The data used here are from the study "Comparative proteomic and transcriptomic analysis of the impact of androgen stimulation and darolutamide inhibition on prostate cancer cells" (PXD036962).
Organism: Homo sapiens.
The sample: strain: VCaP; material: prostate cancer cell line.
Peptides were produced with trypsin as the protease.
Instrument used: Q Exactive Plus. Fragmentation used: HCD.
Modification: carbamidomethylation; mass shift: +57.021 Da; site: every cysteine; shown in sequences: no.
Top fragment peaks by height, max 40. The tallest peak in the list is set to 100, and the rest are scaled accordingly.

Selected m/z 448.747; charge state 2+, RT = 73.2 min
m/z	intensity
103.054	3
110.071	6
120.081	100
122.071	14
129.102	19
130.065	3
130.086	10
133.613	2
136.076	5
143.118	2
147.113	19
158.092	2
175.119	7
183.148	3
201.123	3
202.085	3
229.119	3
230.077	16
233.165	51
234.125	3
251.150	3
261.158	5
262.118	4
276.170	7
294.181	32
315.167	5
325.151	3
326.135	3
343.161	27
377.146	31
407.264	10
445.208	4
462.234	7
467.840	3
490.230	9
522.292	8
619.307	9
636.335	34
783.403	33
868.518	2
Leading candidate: LFNDLFK [secure, 99%]
Chemical formula: C44H65N9O11; Monoisotopic mass: 895.4804 Da; Explained intensity: 86%; Protein: Sorting nexin-14 (SNX14, Q9Y5W7); Protein's organism: Homo sapiens; Stretches of unproven order: none
Interpreted peaks:
103.054	3	unknown
110.071	6	unknown
120.081	100	imm F
122.071	14	unknown
129.102	19	y1-H2O
130.065	3	unknown
130.086	10	y1-NH3
133.613	2	unknown
136.076	5	unknown
143.118	2	unknown
147.113	19	y1
158.092	2	unknown
175.119	7	unknown
183.148	3	unknown
201.123	3	internal-DL-CO
202.085	3	unknown
229.119	3	internal-DL
230.077	16	internal-ND
233.165	51	a2
234.125	3	internal-FN-CO
251.150	3	unknown
261.158	5	b2
262.118	4	internal-FN
276.170	7	y2-H2O
294.181	32	y2
315.167	5	unknown
325.151	3	unknown
326.135	3	unknown
343.161	27	internal-NDL
377.146	31	internal-FND
407.264	10	y3
445.208	4	unknown
462.234	7	a4
467.840	3	unknown
490.230	9	b4
522.292	8	y4
619.307	9	y5-NH3
636.335	34	y5
783.403	33	y6
868.518	2	unknown